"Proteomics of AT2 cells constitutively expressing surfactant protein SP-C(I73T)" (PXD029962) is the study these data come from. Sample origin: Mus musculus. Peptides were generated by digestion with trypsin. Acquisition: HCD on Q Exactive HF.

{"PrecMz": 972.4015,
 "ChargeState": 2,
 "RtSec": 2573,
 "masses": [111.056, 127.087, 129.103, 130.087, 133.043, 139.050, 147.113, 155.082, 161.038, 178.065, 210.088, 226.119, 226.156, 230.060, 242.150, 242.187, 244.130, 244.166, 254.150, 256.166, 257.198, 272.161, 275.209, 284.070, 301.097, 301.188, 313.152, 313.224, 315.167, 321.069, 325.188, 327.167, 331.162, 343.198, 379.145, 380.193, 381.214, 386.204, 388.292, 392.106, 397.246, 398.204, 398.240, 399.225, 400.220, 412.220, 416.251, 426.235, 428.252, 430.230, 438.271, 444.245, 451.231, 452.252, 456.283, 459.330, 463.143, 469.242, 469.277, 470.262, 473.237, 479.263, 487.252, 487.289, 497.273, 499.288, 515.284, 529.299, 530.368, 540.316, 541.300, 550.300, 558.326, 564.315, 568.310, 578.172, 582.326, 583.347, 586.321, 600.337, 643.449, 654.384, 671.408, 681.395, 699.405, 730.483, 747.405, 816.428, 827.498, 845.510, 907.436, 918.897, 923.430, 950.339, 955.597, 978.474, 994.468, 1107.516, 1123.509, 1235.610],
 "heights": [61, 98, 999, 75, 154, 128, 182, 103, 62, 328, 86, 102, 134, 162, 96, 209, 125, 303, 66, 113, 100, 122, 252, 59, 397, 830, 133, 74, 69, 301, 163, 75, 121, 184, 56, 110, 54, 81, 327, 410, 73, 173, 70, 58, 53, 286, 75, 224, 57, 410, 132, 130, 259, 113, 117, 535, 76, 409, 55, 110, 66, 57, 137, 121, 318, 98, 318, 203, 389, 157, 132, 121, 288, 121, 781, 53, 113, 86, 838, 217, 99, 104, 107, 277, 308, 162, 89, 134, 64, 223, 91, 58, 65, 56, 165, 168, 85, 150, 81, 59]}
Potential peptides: no reliable match